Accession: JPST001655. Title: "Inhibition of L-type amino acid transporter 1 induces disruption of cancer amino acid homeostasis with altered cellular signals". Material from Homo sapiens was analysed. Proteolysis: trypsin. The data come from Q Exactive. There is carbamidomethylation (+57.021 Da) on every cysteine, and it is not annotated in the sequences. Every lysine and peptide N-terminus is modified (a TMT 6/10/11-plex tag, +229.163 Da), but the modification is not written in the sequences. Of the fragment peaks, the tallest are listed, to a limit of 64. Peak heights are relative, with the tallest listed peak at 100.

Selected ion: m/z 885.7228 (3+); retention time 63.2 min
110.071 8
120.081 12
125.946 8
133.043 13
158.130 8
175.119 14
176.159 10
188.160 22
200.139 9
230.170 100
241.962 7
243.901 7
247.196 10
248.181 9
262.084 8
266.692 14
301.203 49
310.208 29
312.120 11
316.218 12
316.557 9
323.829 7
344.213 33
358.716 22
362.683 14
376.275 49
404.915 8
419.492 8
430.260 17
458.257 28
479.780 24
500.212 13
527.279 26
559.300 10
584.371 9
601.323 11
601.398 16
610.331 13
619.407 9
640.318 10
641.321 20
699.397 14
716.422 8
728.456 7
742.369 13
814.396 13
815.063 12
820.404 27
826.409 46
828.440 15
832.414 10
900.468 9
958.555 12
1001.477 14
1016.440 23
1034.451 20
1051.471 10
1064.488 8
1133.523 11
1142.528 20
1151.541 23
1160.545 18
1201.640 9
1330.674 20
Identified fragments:
376.275 y1 +K
266.692 y2(2+) +R
814.396 y4 +DS(+79.97)
344.213 b1 +N
458.257 b2 +N
601.398 y3-H3PO4
301.203 y3-H3PO4(2+)
716.422 y4-H3PO4
358.716 y4-H3PO4(2+)
958.555 y6-H3PO4
479.780 y6-H3PO4(2+)
1201.640 y8-H3PO4
601.323 y8-H3PO4(2+)
1330.674 y9-H3PO4
527.279 b3-H3PO4
641.321 b4-H3PO4
742.369 b5-H3PO4
1016.440 b7-H3PO4
316.218 a1
430.260 a2
133.043 imm(C(cam))
230.170 tag ion
Sequence: NNS(+79.97)NTCNIENELEDS(+79.97)RK [90%]; or NNSNT(+79.97)CNIENELEDS(+79.97)RK [10%]
Mods: phosphorylation on S3 and phosphorylation on S15 | Monoisotopic mass: 2654.1450 Da | Matched intensity: 49% | Cleavages seen: 5 of 16 | Source protein: ATPase family AAA domain-containing protein 2 (ATAD2, Q6PL18) | Protein's organism: Homo sapiens